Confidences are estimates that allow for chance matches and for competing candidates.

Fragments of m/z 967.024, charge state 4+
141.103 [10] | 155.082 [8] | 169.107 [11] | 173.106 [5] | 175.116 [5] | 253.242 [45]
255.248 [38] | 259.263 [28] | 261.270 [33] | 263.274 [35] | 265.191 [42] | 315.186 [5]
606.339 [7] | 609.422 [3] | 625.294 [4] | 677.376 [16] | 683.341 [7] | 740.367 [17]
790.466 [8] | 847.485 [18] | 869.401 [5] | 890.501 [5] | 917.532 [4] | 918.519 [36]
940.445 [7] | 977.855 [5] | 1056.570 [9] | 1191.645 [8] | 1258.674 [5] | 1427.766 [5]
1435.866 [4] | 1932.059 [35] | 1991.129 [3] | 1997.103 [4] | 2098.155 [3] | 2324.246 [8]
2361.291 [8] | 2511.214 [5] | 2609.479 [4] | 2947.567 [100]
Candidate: (tmtpro)-TEAAIGAPPAATEGPETK(tmtpro)PVLMALAEGPGAEGPR
Probability correct: 90%
Modifications: a TMTpro tag on the N-terminus and a TMTpro tag on K18; Molecular formula: C157[13C]14H280N40[15N]4O54S; Calculated monoisotopic mass: 3864.0588 Da; Intensity explained: 40%; Bonds covered: 13 of 33; Peptide ends: one end was not made by the enzyme; Order taken from the database: T1-A3, P8-G14, P15-E16, K18-L24, P28-P33
Interpreted peaks: 2947.567 (y(27)); 918.519 (b(7)); 847.485 (b(6)); 740.367 (y(8)); 677.376 (b(4)); 2324.246 (y(20)); 790.466 (b(5)); 606.339 (b(3)); 683.341 (y(7)); 940.445 (y(10)); 175.116 (y(1)); 869.401 (y(9)); 1997.103 (y(17)); 2098.155 (y(18))

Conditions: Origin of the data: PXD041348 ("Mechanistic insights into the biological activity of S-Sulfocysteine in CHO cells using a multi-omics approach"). The sample was prepared from Cricetulus griseus. Experimental condition: run type: fraction series; strain: CHO-K1 GS; material: cells; extract: tryptic peptides, high pH reversed-phase fraction; fraction: fraction 3. Digestion enzyme: trypsin. The mass spectrometer was timsTOF Pro.